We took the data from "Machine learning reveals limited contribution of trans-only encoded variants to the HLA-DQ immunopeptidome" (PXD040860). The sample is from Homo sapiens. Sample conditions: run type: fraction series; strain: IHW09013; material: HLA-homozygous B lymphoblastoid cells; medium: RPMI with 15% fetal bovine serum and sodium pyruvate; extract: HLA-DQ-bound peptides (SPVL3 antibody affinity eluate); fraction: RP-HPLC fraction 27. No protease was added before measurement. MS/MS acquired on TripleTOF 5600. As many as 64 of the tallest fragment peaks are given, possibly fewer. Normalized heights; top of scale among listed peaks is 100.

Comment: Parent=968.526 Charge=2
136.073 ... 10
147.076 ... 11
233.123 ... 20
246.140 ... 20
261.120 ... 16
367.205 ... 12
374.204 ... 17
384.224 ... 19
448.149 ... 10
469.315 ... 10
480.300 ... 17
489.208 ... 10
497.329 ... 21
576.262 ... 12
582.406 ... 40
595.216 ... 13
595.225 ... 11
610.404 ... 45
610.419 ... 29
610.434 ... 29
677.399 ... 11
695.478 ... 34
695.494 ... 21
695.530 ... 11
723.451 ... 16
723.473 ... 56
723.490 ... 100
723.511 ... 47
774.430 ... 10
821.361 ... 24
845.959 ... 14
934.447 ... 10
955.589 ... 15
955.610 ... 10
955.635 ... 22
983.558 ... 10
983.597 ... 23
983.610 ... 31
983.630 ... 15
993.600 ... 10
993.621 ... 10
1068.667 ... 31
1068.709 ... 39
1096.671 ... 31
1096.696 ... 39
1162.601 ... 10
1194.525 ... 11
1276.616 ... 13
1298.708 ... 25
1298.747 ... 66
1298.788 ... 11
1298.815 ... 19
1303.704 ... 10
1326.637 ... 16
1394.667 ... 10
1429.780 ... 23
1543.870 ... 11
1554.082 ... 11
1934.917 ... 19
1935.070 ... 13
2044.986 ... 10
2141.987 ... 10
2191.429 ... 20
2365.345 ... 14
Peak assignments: 136.073 imm. Y, 147.076 y1, 246.140 y2, 367.205 b3-NH3, 374.204 internal-LPY, 384.224 b3, 448.149 internal-SDMN, 480.300 b4-NH3, 497.329 b4, 576.262 internal-PYISD, 582.406 a5, 610.404 b5, 695.494 a6, 723.490 b6, 845.959 b14++, 955.610 a8, 983.610 b8, 1096.696 b9, 1298.747 b11, 1326.637 y11, 1429.780 b12, 1543.870 b13
Leading candidate: IRNLILPYISDMNFVQ (confidence 0.99)
Modifications: none | Chemical formula: C89H142N22O24S | Monoisotopic mass: 1935.0288 Da | Intensity explained: 42% | Cleavages seen: 11 of 15 | Source protein: Phosphatidylinositol 4-kinase type 2-beta (PI4K2B, Q8TCG2) | Protein's organism: Homo sapiens